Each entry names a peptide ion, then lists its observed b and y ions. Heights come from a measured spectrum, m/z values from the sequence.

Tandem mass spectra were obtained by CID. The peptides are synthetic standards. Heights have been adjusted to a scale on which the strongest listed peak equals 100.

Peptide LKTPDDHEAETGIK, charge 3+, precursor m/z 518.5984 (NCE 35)
147.113 1 y1
159.113 1 y3^2
172.121 1 b3^2
242.186 18 b2
260.197 1 y2
274.158 1 y5^2
278.160 1 b5^2
317.218 1 y3
335.674 1 b6^2
343.234 5 b3
374.198 1 y7^2
404.203 2 b7^2
418.266 6 y4
440.287 1 b4
442.727 9 y8^2
468.725 3 b8^2
500.241 59 y9^2
504.243 2 b9^2
547.309 1 y5
555.314 8 b5
557.754 5 y10^2
568.765 2 b10^2
606.281 48 y11^2
618.346 8 y6
619.288 2 b11^2
647.799 38 b12^2
656.804 100 y12^2
670.341 1 b6
704.341 4 b13^2
720.852 8 y13^2
747.388 7 y7
807.400 1 b7
884.447 2 y8
936.442 1 b8
999.474 1 y9
1007.479 1 b9
1114.501 1 y10
1211.554 1 y11
1294.591 1 b12

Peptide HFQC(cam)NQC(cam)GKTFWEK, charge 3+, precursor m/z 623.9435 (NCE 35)
207.100 1 b3^2
231.621 1 y3^2
276.155 7 y2
285.135 24 b2
287.116 2 b4^2
305.155 1 y4^2
344.137 4 b5^2
408.166 9 b6^2
413.193 8 b3
419.727 3 y6^2
448.237 4 y7^2
462.235 7 y3
488.182 5 b7^2
516.692 6 b8^2
528.253 10 y8^2
573.224 13 b4
592.282 30 y9^2
609.303 10 y4
631.264 3 b10^2
649.303 4 y10^2
687.267 13 b5
704.798 7 b11^2
710.351 24 y5
729.319 26 y11^2
793.348 40 y12^2
797.838 9 b12^2
815.325 14 b6
838.446 3 y6
862.359 24 b13^2
866.882 100 y13^2
895.467 13 y7
975.356 10 b7
1032.377 7 b8
1055.498 16 y8
1160.472 2 b9
1183.556 1 y9
1297.599 1 y10
1408.589 1 b11
1457.630 3 y11

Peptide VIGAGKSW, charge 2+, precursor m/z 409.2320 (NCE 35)
205.097 5 y1
213.160 33 b2
239.126 1 y4^2
263.671 1 b6^2
270.181 2 b3
292.129 1 y2
303.156 1 y6^2
307.187 1 b7^2
341.218 5 b4
359.698 3 y7^2
420.224 1 y3
477.246 7 y4
526.335 1 b6
548.283 3 y5
605.304 100 y6
613.367 6 b7
718.388 1 y7

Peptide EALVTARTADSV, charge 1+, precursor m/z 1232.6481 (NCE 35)
391.182 1 y4
413.239 1 b4
492.230 1 y5
514.287 1 b5
585.324 1 b6
648.331 1 y6
719.368 1 y7
741.425 3 b7
820.416 1 y8
842.473 1 b8
913.510 2 b9
919.484 1 y9
1028.537 100 b10
1032.568 1 y10
1103.605 8 y11
1115.569 5 b11

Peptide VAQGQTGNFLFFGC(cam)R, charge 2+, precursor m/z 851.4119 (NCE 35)
299.171 5 b3
335.150 5 y2
356.193 4 b4
392.171 46 y3
484.251 7 b5
539.240 100 y4
559.266 1 y9^2
585.299 8 b6
609.790 3 y10^2
642.321 3 b7
673.819 4 y11^2
686.308 97 y5
702.330 7 y12^2
756.363 10 b8
766.359 71 y13^2
799.392 49 y6
801.878 10 y14^2
903.432 14 b9
946.460 29 y7
1016.516 29 b10
1060.503 14 y8
1117.525 56 y9
1163.584 33 b11
1218.572 52 y10
1310.653 24 b12
1346.631 10 y11
1367.674 4 b13
1403.652 28 y12
1527.705 4 b14
1531.711 1 y13

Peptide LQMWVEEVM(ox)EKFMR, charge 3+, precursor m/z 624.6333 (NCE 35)
227.118 1 y3^2
242.150 9 b2
306.159 1 y2
373.190 2 b3
429.204 1 y6^2
453.228 1 y3
478.738 1 y7^2
543.260 2 y8^2
559.270 2 b4
581.323 3 y4
607.781 6 y9^2
657.315 8 y10^2
658.338 3 b5
710.336 1 b11^2
710.365 1 y5
750.355 21 y11^2
783.870 3 b12^2
787.381 1 b6
815.875 100 y12^2
849.390 1 b13^2
857.401 1 y6
879.904 5 y13^2
916.423 1 b7
956.469 1 y7
1015.492 1 b8
1085.512 1 y8
1162.527 1 b9

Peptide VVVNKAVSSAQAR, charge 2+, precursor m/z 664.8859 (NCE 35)
199.144 3 b2
246.156 1 y2
298.213 3 b3
306.197 1 b6^2
310.162 1 y6^2
374.215 3 y3
395.214 2 y8^2
399.248 1 b8^2
412.255 4 b4
445.252 6 y4
459.262 7 y9^2
478.282 1 b10^2
516.283 19 y10^2
532.284 14 y5
540.350 9 b5
542.311 1 b11^2
565.817 27 y11^2
611.388 20 b6
615.352 8 y12^2
619.316 52 y6
710.456 15 b7
718.384 66 y7
789.421 100 y8
797.488 4 b8
884.520 1 b9
917.516 19 y9
955.557 1 b10
1031.559 15 y10
1083.616 1 b11
1130.628 8 y11
1154.653 1 b12
1229.696 1 y12

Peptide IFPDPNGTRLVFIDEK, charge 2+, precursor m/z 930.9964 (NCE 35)
276.155 3 y2
358.213 1 b3
391.182 2 y3
473.239 1 b4
499.756 1 b9^2
504.266 1 y4
510.298 1 y8^2
556.298 1 b10^2
570.292 1 b5
589.332 1 y10^2
605.833 1 b11^2
646.354 1 y11^2
651.335 6 y5
679.367 1 b12^2
684.335 1 b6
694.880 100 y12^2
741.357 1 b7
750.403 2 y6
752.394 2 y13^2
793.422 3 b14^2
800.920 53 y14^2
842.404 2 b8
863.487 3 y7
874.454 11 y15^2
998.505 3 b9
1019.588 1 y8
1111.589 1 b10
1120.636 1 y9
1177.658 1 y10
1210.658 6 b11
1291.700 1 y11
1357.726 2 b12
1388.753 7 y12
1470.810 5 b13
1503.780 1 y13
1585.837 12 b14
1600.833 4 y14
1714.880 2 b15
1747.901 1 y15

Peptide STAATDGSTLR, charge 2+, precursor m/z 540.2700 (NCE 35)
175.119 5 y1
189.087 13 b2
260.124 16 b3
267.156 1 y5^2
288.203 8 y2
331.161 33 b4
375.193 4 y7^2
389.251 15 y3
410.712 1 y8^2
432.209 20 b5
446.230 32 y9^2
476.283 13 y4
496.754 7 y10^2
533.304 44 y5
547.236 3 b6
604.257 4 b7
648.331 69 y6
691.289 6 b8
749.379 100 y7
792.337 3 b9
820.416 48 y8
891.453 59 y9
905.421 5 b10

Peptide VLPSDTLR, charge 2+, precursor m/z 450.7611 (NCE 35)
175.119 1 y1
213.160 18 b2
288.203 1 y2
310.213 1 b3
344.685 100 y6^2
389.251 1 y3
397.245 1 b4
401.227 1 y7^2
504.278 1 y4
512.271 1 b5
591.310 1 y5
613.319 1 b6
688.362 56 y6
726.403 1 b7
801.446 1 y7

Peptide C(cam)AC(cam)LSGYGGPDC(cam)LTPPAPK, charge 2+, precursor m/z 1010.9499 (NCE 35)
315.203 1 y3
392.106 9 b3
412.255 5 y4
499.752 1 y9^2
505.190 5 b4
509.308 100 y5
548.279 1 y10^2
576.790 1 y11^2
592.222 6 b5
605.300 1 y12^2
610.356 13 y6
649.243 4 b6
715.343 1 y14^2
723.440 3 y7
758.859 2 y15^2
812.307 22 b7
815.401 1 y16^2
869.328 10 b8
883.471 9 y8
895.416 19 y17^2
926.349 10 b9
930.935 1 y18^2
998.498 1 y9
1023.402 1 b10
1095.550 27 y10
1138.429 4 b11
1152.572 39 y11
1209.593 87 y12
1298.460 2 b12
1372.657 18 y13
1411.544 10 b13
1429.678 31 y14
1512.592 80 b14
1516.710 26 y15
1609.644 2 b15
1629.794 5 y16
1706.697 1 b16
1777.734 17 b17
1789.825 1 y17
1874.787 1 b18

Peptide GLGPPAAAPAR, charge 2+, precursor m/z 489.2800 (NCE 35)
171.113 3 b2
175.119 3 y1
228.134 3 b3
243.145 1 y5^2
246.156 1 y2
325.187 6 b4
327.190 5 y7^2
343.209 18 y3
375.716 92 y8^2
404.227 100 y9^2
414.246 15 y4
422.240 2 b5
460.769 15 y10^2
485.283 6 y5
493.277 1 b6
556.320 4 y6
564.314 7 b7
635.351 11 b8
653.373 25 y7
732.404 2 b9
750.426 6 y8
803.441 2 b10
807.447 15 y9
920.531 1 y10

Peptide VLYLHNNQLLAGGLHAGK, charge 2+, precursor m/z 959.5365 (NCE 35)
275.171 3 y3
376.223 14 b3
412.230 21 y4
412.243 21 y9^2
489.307 4 b4
525.314 5 y5
532.814 1 y11^2
548.301 1 b9^2
582.336 19 y6
589.836 1 y12^2
626.366 36 b5
639.357 64 y7
640.362 14 b11^2
646.857 3 y13^2
668.872 1 b12^2
710.394 78 y8
715.387 92 y14^2
740.409 26 b6
822.454 74 b15^2
823.478 59 y9
853.460 89 y16^2
854.452 23 b7
857.973 90 b16^2
886.484 52 b17^2
910.002 12 y17^2
936.562 38 y10
982.510 22 b8
1064.621 14 y11
1095.595 42 b9
1178.664 48 y12
1208.679 70 b10
1279.716 64 b11
1292.707 100 y13
1336.737 15 b12
1393.759 11 b13
1429.766 62 y14
1506.843 42 b14
1542.850 7 y15
1643.902 13 b15
1705.913 3 y16
1714.939 1 b16
1771.960 1 b17

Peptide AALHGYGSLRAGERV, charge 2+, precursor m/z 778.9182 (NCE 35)
256.166 1 b3
274.187 9 y2
379.185 1 b8^2
393.224 15 b4
403.230 1 y3
444.257 1 y8^2
450.246 11 b5
460.251 6 y4
513.778 5 b10^2
531.289 13 y5
549.296 2 b11^2
554.299 2 y10^2
582.810 7 y11^2
613.309 11 b6
642.328 30 b13^2
651.339 21 y12^2
670.331 10 b7
687.390 4 y6
720.379 100 b14^2
743.400 12 y14^2
757.363 15 b8
800.474 1 y7
870.447 5 b9
944.527 5 y9
1026.548 16 b10
1097.585 3 b11
1107.591 1 y10
1154.607 1 b12
1164.612 5 y11
1283.649 33 b13
1301.671 6 y12